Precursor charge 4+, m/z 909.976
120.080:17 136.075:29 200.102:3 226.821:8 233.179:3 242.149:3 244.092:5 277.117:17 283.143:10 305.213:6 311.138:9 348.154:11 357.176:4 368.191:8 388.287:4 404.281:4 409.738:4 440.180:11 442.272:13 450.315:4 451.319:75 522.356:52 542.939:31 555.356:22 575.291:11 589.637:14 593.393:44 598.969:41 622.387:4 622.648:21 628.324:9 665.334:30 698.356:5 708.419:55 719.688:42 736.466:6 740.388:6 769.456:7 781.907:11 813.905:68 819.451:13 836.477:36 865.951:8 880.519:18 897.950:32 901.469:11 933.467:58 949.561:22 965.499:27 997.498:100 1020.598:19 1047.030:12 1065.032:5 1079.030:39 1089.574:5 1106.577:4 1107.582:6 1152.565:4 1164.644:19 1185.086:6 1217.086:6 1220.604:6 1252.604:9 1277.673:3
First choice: [TMTpro]-HLPLDFHPM[Oxidation]AM[Oxidation]PAAQYFEAIALQDAAK[TMTpro], probability 99%
Mods: a TMTpro tag on the N-terminus, oxidation on M9, oxidation on M11 and a TMTpro tag on K27
Chemical formula: C154[13C]14H256N36[15N]4O45S2
Theoretical neutral mass: 3635.8766 Da
Share of listed intensity explained: 86%
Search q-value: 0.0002
Species: Bdellovibrio bacteriovorus
Order not fixed by the main ion series: P3-D5, F6-H7, P8-A10
Peak identities: 120.080 Imm-F, 136.075 Imm-Y, 200.102 internal-AQ, 242.149 internal-LQ, 244.092 internal-QD, 277.117 internal-FE, 283.143 internal-YF-CO, 305.213 whole tag, 311.138 internal-YF, 348.154 internal-FEA, 357.176 internal-LQD, 368.191 internal-PAAQ, 409.738 y5-H2O 2+, 440.180 internal-YFE, 442.272 b1, 451.319 y1, 522.356 y2, 542.939 b11 3+, 555.356 b2, 575.291 b12 3+, 593.393 y3, 598.969 b13 3+, 622.648 b14 3+, 665.334 b15 3+, 708.419 y4, 719.688 b16 3+, 740.388 b10 2+, 813.905 b11 2+, 819.451 y5-NH3, 836.477 y5, 880.519 b5, 897.950 b13 2+, 933.467 b14 2+, 949.561 y6, 997.498 b15 2+, 1020.598 y7, 1079.030 b16 2+, 1152.565 b17 2+, 1164.644 b7, 1217.086 b18 2+, 1252.604 b19 2+
Looks chimeric with: [TMTpro]-VAFFYSSPTVTDQNQWVK[TMTpro] [z=3] - 622.387 b3, 736.466 y3, 769.456 b4, 1106.577 b7

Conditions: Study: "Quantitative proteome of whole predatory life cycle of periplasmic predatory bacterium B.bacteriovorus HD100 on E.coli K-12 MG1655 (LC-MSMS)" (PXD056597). The sample material stems from Bdellovibrio bacteriovorus HD100. Conditions of this sample: strain: HD100 and K-12 MG1655; material: cell pellet; genotype: wild type; medium: Ca/HEPES buffer. The peptides result from digestion with trypsin. Data were collected on Orbitrap Fusion Lumos.